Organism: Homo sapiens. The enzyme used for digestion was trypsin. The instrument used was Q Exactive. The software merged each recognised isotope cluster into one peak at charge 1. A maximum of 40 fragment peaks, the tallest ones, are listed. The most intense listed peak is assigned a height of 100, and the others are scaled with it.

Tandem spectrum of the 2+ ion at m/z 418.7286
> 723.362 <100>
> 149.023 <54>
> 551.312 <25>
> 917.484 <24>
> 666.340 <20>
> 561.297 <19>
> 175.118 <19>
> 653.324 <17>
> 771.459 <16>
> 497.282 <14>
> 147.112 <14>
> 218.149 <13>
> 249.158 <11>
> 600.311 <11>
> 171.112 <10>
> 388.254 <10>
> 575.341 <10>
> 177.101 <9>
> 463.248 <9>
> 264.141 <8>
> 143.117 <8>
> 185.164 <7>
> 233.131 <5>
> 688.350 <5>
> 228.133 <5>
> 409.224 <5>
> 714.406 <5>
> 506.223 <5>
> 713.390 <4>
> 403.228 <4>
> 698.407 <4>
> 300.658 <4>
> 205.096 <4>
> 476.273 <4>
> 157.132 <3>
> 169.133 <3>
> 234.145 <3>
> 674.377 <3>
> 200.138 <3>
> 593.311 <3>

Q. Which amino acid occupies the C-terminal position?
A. It is lysine (K).

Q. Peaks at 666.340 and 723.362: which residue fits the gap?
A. They sit 57.022 apart, and that matches glycine (G) (residue mass 57.021).

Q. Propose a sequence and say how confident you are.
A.
1) LGDYGLAK (99%)

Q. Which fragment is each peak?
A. 143.117 is a2; 147.112 is y1; 171.112 is b2; 200.138 is y2-H2O; 218.149 is y2; 388.254 is y4; 506.223 is b5; 551.312 is y5; 666.340 is y6; 723.362 is y7